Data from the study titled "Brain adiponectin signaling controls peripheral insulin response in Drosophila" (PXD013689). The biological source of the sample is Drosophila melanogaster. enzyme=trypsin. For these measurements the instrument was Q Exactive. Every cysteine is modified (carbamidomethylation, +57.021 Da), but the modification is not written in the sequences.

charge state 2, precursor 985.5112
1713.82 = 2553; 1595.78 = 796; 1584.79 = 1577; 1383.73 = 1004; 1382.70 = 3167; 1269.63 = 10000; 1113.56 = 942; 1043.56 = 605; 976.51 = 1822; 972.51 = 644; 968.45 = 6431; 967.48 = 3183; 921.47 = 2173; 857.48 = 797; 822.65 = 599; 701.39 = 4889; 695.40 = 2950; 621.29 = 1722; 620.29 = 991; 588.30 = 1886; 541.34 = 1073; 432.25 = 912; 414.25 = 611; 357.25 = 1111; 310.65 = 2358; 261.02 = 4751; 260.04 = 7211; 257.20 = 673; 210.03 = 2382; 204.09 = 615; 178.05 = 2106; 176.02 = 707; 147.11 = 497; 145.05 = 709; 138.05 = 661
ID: KKESDLPEADQTSPSPIK
Posterior probability: 0.99
Mods: none
Chemical formula: C84H140N22O32
Share of listed intensity explained: 49%
Bonds covered: 12 of 17
Taxon: Drosophila melanogaster
Stretches of unproven order: S4-D5, P7-E8, T12-S13, P14-S15, P16-I17
What each peak is:
* 147.11 = y1
* 257.20 = b2
* 357.25 = y3
* 541.34 = y5
* 588.30 = b5
* 621.29 = b11(2+)
* 701.39 = b6
* 857.48 = y8
* 921.47 = y17(2+)
* 972.51 = y9
* 976.51 = precursor-H2O(2+)
* 1043.56 = y10
* 1113.56 = b10
* 1269.63 = y12
* 1382.70 = y13
* 1584.79 = y15
* 1595.78 = b15-H2O
* 1713.82 = y16